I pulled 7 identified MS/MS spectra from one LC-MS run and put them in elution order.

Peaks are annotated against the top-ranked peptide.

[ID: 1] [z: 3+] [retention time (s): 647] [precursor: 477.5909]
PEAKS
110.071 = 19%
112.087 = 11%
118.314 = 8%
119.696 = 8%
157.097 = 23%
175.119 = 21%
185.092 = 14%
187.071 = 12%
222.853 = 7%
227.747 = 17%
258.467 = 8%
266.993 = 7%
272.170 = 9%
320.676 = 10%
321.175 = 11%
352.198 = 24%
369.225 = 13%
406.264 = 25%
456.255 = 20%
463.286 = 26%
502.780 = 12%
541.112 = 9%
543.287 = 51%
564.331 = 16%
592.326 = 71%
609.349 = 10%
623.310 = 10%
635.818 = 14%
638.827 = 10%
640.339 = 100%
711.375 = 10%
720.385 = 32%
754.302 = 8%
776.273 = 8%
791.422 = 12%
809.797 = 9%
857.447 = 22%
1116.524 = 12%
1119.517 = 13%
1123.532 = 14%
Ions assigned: immonium R-NH3 at 112.087 | int(PS-CO) at 157.097 | y1 at 175.119 | int(PS) at 185.092 | int(GE) at 187.071 | y2 at 272.170 | y6(2+) at 320.676 | y3-NH3 at 352.198 | y3 at 369.225 | b1 at 406.264 | y4 at 456.255 | b2 at 463.286 | y5 at 543.287 | a3 at 564.331 | b3 at 592.326 | y6-NH3 at 623.310 | y6 at 640.339 | y7 at 711.375 | b4 at 720.385 | b5 at 791.422
Rank 1: [+304.2071]-TGEQAPSSPPR
Estimated confidence: confident
Precursor error: +1.6 ppm | Share of listed intensity explained: 69% | Residues whose order the peaks leave open: none

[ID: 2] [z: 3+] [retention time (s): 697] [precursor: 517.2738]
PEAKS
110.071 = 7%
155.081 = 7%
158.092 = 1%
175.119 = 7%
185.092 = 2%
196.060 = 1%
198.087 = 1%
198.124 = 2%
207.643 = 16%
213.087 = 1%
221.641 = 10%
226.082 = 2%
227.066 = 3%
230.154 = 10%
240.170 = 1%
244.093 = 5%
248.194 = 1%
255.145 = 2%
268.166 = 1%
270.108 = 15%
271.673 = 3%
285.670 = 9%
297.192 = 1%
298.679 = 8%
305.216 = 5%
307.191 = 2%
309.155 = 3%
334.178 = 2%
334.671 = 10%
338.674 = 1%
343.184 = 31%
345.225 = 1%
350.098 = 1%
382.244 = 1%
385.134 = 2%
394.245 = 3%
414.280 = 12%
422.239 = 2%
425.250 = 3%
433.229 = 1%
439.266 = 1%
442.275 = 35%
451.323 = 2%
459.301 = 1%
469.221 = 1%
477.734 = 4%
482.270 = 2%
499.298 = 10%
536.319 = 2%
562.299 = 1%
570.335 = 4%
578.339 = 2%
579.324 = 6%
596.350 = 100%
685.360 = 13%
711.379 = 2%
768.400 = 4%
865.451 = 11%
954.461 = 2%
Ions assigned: immonium H at 110.071 | int(PG) at 155.081 | y1-NH3 at 158.092 | y1 at 175.119 | int(DP-CO) at 185.092 | int(DP) at 213.087 | b1(2+) at 221.641 | int(QD) at 244.093 | int(PGI) at 268.166 | int(DPG) at 270.108 | b2(2+) at 285.670 | y6(2+) at 298.679 | tag ion at 305.216 | int(PGPG) at 309.155 | b3-H2O(2+) at 334.178 | b3-NH3(2+) at 334.671 | b3(2+) at 343.184 | y3 at 345.225 | int(DPGD) at 385.134 | a1 at 414.280 | int(PGPGI) at 422.239 | y4-NH3 at 425.250 | y9(2+) at 433.229 | b1 at 442.275 | b6-NH3(2+) at 469.221 | b6(2+) at 477.734 | y5-NH3 at 482.270 | y5 at 499.298 | b2 at 570.335 | y6-NH3 at 579.324 | y6 at 596.350 | b3 at 685.360 | y7 at 711.379 | y8 at 768.400 | y9 at 865.451 | b6 at 954.461
Rank 1: [+304.2071]-HQDPGDPGPGIR
Estimated confidence: confident
Precursor error: +1.7 ppm | Share of listed intensity explained: 85% | Residues whose order the peaks leave open: G8-P9, G10-I11

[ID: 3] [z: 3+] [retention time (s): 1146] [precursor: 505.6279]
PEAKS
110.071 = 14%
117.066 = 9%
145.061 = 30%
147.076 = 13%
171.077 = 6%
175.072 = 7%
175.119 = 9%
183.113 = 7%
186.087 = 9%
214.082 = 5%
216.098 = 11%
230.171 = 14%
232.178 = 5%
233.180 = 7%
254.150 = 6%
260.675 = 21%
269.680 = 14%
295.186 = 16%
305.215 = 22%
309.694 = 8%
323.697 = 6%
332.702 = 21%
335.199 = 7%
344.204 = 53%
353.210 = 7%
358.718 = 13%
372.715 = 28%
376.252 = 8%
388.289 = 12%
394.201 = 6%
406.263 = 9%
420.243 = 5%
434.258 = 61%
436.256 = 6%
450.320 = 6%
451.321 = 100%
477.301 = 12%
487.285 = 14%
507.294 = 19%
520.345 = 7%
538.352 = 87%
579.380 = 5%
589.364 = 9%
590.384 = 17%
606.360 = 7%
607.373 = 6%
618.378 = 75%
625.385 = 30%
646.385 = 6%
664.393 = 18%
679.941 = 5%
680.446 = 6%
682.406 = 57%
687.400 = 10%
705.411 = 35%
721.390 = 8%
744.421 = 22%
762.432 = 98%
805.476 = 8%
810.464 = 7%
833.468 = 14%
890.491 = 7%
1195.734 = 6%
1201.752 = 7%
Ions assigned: int(SG-CO) at 117.066 | int(SG) at 145.061 | int(SS-CO) at 147.076 | int(SS) at 175.072 | int(GAG) at 186.087 | int(SGA) at 216.098 | y2-H2O(2+) at 260.675 | y2(2+) at 269.680 | tag ion at 305.215 | y4-H2O(2+) at 332.702 | a1 at 406.263 | b1 at 434.258 | y1 at 451.321 | a2 at 477.301 | b2-H2O at 487.285 | y2-H2O at 520.345 | y2 at 538.352 | a3 at 590.384 | y3-H2O at 607.373 | b3 at 618.378 | y3 at 625.385 | y4-H2O at 664.393 | y4 at 682.406 | b4-H2O at 687.400 | b4 at 705.411 | b5-H2O at 744.421 | b5 at 762.432 | a6 at 805.476 | y6 at 810.464 | b6 at 833.468 | b7 at 890.491
Rank 1: [+304.2071]-EALSGAGSSK[+304.2071]
Estimated confidence: confident
Precursor error: +1.4 ppm | Share of listed intensity explained: 72% | Residues whose order the peaks leave open: A2-L3

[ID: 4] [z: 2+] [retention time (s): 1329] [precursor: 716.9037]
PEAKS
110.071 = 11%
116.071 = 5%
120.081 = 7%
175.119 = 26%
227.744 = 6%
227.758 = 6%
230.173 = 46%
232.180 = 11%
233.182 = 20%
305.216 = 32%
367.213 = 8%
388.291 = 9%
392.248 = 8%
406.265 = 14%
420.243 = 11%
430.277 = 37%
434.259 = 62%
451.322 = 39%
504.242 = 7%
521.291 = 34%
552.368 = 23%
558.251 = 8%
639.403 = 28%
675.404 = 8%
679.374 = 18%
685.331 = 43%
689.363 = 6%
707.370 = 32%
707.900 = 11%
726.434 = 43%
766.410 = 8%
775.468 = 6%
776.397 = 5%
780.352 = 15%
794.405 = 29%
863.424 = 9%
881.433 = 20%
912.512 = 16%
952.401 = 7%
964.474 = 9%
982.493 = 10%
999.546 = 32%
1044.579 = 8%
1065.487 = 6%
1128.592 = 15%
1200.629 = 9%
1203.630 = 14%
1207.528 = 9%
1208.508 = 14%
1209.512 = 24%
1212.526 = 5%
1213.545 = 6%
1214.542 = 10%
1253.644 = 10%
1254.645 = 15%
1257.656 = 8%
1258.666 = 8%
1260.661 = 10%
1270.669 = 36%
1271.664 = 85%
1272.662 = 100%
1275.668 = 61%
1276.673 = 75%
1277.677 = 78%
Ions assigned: tag ion at 305.216 | a1 at 406.265 | b1 at 434.259 | y1 at 451.322 | b2 at 521.291 | y2 at 552.368 | y3 at 639.403 | a3 at 679.374 | b3-H2O at 689.363 | b3 at 707.370 | parent-H2O(2+) at 707.900 | y4 at 726.434 | a4 at 766.410 | b4-H2O at 776.397 | b4 at 794.405 | b5-H2O at 863.424 | b5 at 881.433 | y5 at 912.512 | b6-H2O at 964.474 | b6 at 982.493 | y6 at 999.546
Rank 1: [+304.2071]-ESWSSTK[+304.2071]
Estimated confidence: confident
Precursor error: +5.1 ppm | Share of listed intensity explained: 34% | Residues whose order the peaks leave open: none

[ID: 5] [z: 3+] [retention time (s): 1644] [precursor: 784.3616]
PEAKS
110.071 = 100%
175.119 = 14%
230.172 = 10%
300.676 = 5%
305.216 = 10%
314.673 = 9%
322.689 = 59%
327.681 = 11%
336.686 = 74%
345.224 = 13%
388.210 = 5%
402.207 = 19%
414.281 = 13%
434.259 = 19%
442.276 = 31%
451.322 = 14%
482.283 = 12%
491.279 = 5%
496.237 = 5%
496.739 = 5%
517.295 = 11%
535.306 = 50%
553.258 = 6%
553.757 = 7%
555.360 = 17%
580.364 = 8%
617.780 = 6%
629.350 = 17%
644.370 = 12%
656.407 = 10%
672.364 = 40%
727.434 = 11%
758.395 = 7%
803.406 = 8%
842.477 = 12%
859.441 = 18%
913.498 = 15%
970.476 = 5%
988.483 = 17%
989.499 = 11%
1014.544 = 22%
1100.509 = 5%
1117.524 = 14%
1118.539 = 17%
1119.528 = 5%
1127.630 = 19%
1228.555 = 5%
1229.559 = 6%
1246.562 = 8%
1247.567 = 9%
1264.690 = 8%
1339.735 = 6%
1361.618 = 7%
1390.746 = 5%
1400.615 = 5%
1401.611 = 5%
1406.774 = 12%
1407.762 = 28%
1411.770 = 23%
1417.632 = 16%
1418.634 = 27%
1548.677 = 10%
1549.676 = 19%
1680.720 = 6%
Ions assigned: immonium H at 110.071 | y1 at 175.119 | tag ion at 305.216 | b3-H2O(2+) at 327.681 | b3(2+) at 336.686 | y3 at 345.224 | b4(2+) at 402.207 | b1 at 434.259 | y4 at 482.283 | b6(2+) at 496.237 | b6(2+) isotope at 496.739 | b2-H2O at 517.295 | b2 at 535.306 | b7(2+) at 553.258 | b7(2+) isotope at 553.757 | b8(2+) at 617.780 | y5 at 629.350 | a3 at 644.370 | b3 at 672.364 | y6 at 758.395 | b4 at 803.406 | y7 at 859.441 | y8-H2O at 970.476 | y8 at 988.483 | y9-NH3 at 1100.509 | y9 at 1117.524 | y10-H2O at 1228.555 | y10-H2O isotope at 1229.559 | y10 at 1246.562 | y10 isotope at 1247.567 | y12-NH3 at 1400.615 | y12-NH3 isotope at 1401.611 | y12 at 1417.632 | y12 isotope at 1418.634 | y13 at 1548.677
Rank 1: [+304.2071]-ETHMMGNEEETEFHGLR
Estimated confidence: confident
Precursor error: -0.6 ppm | Share of listed intensity explained: 59% | Residues whose order the peaks leave open: G15-L16

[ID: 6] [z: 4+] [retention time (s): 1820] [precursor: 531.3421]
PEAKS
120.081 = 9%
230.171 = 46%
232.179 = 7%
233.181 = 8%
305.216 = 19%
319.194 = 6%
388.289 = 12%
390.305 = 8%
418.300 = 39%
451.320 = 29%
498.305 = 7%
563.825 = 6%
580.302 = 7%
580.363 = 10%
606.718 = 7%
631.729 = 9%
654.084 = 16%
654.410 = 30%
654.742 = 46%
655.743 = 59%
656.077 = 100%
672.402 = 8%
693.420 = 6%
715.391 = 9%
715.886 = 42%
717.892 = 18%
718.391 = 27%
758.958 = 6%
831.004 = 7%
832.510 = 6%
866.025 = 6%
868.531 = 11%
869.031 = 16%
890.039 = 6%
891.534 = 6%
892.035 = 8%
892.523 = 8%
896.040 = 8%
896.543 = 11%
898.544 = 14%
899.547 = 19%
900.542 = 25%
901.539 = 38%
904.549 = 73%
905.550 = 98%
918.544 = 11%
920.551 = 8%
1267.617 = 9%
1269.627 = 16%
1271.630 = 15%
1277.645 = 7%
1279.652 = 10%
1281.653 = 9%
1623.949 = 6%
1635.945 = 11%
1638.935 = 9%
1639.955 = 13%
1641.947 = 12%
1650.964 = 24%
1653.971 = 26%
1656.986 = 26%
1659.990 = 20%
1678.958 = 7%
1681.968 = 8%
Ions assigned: tag ion at 305.216 | y1 at 451.320 | b3(2+) at 498.305 | b4(2+) at 563.825 | y6(2+) at 693.420
Rank 1: [+304.2071]-K[+304.2071]EEMLK[+304.2071]K[+304.2071]
Estimated confidence: probable
Precursor error: +2.6 ppm | Share of listed intensity explained: 6% | Residues whose order the peaks leave open: L5-K6

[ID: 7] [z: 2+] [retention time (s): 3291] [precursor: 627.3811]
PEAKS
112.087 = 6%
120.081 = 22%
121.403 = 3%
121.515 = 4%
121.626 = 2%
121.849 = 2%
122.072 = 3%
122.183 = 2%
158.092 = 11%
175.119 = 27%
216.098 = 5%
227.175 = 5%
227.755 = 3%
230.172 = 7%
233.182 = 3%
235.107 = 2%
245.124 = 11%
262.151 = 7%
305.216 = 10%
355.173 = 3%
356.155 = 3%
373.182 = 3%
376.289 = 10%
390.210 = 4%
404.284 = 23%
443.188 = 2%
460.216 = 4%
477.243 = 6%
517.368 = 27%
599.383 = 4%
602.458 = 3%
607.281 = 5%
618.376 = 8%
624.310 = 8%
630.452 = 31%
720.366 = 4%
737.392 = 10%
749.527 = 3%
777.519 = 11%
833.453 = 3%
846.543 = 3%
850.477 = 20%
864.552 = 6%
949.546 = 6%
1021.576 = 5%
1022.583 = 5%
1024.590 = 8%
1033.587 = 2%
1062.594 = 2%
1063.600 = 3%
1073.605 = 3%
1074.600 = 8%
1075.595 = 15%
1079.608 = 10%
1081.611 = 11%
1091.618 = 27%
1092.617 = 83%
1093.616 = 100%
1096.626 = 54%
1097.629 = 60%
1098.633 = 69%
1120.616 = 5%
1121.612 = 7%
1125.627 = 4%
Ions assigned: immonium R-NH3 at 112.087 | immonium F at 120.081 | y1-NH3 at 158.092 | y1 at 175.119 | y2-NH3 at 245.124 | y2 at 262.151 | tag ion at 305.216 | y3-NH3 at 373.182 | a1 at 376.289 | y3 at 390.210 | b1 at 404.284 | y4-NH3 at 460.216 | y4 at 477.243 | b2 at 517.368 | a3 at 602.458 | y5-NH3 at 607.281 | parent-H2O(2+) at 618.376 | y5 at 624.310 | b3 at 630.452 | y6-NH3 at 720.366 | y6 at 737.392 | a4 at 749.527 | b4 at 777.519 | y7-NH3 at 833.453 | b5-H2O at 846.543 | y7 at 850.477 | b5 at 864.552
Rank 1: [+304.2071]-VLLFSQSR
Estimated confidence: confident
Precursor error: +1.0 ppm | Share of listed intensity explained: 35% | Residues whose order the peaks leave open: none

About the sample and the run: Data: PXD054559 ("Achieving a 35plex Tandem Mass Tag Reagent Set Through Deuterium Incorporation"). Material from Homo sapiens was analysed. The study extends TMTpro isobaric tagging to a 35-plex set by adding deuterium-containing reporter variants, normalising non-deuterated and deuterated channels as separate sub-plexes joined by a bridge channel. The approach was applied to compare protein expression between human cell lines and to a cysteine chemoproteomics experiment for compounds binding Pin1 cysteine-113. Experimental condition: material: cells. Cleavage enzyme: trypsin. Fragmentation used: HCD.